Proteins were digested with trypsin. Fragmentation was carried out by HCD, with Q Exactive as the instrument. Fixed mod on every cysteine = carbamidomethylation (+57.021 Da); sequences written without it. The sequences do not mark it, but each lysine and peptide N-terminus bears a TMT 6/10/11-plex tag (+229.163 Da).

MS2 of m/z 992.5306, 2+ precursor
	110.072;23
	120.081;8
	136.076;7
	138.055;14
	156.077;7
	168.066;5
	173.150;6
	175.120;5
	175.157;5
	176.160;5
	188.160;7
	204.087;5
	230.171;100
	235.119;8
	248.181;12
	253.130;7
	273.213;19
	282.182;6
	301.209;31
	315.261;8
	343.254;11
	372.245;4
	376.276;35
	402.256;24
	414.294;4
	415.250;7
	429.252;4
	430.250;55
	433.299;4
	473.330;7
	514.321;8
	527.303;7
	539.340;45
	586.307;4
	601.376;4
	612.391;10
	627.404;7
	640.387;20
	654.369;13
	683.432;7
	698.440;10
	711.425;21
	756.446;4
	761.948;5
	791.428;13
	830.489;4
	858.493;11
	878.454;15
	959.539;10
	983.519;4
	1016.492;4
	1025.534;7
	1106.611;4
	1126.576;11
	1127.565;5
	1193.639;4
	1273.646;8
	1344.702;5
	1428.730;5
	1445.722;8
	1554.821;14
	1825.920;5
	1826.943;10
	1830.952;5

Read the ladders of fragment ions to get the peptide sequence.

The precursor is at m/z 992.5306, its charge is 2+, and its neutral mass is 1983.047 Da.

y ions read from the C-terminal end; the starting point is water plus a proton (19.018):
y1 376.276: +357.258 = K(+229.16)
y2 539.340: +163.064 = Y
y3 654.369: +115.029 = D
y4 791.428: +137.059 = H
y5 878.454: +87.026 = S
y6 1025.534: +147.080 = F
y7 1126.576: +101.042 = T
y8 1273.646: +147.070 = F
y 1554.821: +281.175 = a stretch that the mass alone does not identify
From the last y ion up to MH+: 429.23 = a gap that may be A + E, after taking off the terminal +229.16 (this step gives no order)

b series, N-terminal residue first, counted from a proton (1.007):
b1 301.209: +300.202 = A with the terminal +229.16
b2 430.250: +129.041 = E
b3 527.303: +97.053 = P
b4 640.387: +113.084 = L/I
b5 711.425: +71.038 = A
b6 858.493: +147.068 = F
b7 959.539: +101.046 = T
b8 1106.611: +147.072 = F
b9 1193.639: +87.028 = S
b11 1445.722: +252.083 = a gap that may be D + H (this step gives no order)
Delta (MH+ - H2O - last b): 520.32 = a gap that may be K(+229.16) + Y (this step gives no order)

The matched peptide is AEPLAFTFSHDYK, calculated mass 1983.051 Da. Telling L from I takes more than these masses.

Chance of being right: 99%
Assignments:
m/z 110.072: imm(H)
m/z 120.081: imm(F)
m/z 136.076: imm(Y)
m/z 230.171: intact tag
m/z 273.213: a1
m/z 282.182: int(PLA)
m/z 301.209: b1
m/z 376.276: y1
m/z 402.256: a2
m/z 429.252: int(PLAF)
m/z 430.250: b2
m/z 527.303: b3
m/z 539.340: y2
m/z 612.391: a4
m/z 640.387: b4
m/z 654.369: y3
m/z 683.432: a5
m/z 711.425: b5
m/z 791.428: y4
m/z 858.493: b6
m/z 878.454: y5
m/z 959.539: b7
m/z 983.519: prec-H2O++
m/z 1025.534: y6
m/z 1106.611: b8
m/z 1126.576: y7
m/z 1193.639: b9
m/z 1273.646: y8
m/z 1445.722: b11
m/z 1554.821: y11